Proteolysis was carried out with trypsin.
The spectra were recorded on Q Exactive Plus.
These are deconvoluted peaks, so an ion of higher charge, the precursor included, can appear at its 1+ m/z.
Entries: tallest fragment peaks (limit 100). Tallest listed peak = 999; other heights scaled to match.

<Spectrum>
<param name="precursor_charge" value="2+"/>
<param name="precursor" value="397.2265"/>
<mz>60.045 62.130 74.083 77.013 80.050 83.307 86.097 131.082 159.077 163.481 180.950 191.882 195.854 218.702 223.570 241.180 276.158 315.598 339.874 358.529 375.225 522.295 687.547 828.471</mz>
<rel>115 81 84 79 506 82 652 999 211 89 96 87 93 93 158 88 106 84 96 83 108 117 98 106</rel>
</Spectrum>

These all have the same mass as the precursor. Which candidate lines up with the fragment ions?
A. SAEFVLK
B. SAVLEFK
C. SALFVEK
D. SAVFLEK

Pick C, SALFVEK.

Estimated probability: 99%
Labelled peaks: 131.082 [a2]; 86.097 [immonium L/I]; 159.077 [b2]; 522.295 [y4]; 60.045 [a1]; 375.225 [y3]; 276.158 [y2]